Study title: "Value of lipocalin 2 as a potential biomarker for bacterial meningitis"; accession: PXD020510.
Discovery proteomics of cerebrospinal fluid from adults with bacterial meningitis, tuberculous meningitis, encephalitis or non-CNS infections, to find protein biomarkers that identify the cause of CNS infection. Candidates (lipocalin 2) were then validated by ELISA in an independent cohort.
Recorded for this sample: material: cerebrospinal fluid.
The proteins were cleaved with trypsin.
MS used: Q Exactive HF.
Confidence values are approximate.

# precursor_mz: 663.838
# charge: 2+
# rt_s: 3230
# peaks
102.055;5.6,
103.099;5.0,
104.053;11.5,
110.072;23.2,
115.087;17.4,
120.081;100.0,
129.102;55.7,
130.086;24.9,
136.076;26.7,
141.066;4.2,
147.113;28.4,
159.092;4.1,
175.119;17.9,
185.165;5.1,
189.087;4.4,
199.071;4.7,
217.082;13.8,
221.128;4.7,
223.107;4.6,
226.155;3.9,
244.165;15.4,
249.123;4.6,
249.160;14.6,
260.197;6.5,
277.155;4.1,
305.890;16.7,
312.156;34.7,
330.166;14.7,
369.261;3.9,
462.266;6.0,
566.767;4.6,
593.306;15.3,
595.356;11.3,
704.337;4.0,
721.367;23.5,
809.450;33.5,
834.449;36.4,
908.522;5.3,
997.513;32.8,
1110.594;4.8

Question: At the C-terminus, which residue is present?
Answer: Arginine (R).

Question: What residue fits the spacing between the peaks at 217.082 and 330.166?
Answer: The gap amounts to 113.084; the matching residue is leucine or isoleucine (L/I) at residue mass 113.084.

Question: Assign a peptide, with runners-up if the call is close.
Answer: N(+0.98)TLYLQMSSLR
Est. probability: 0.98

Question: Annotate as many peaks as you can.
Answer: 104.05 (imm(M)), 136.08 (imm(Y)), 175.12 (y_1+), 189.09 (a_2+), 199.07 (b_2-H2O+), 217.08 (b_2+), 312.16 (b_3-H2O+), 330.17 (b_3+), 462.27 (y_4+), 593.31 (y_5+), 704.34 (y_6-NH3+), 721.37 (y_6+), 834.45 (y_7+), 997.51 (y_8+), 1110.59 (y_9+)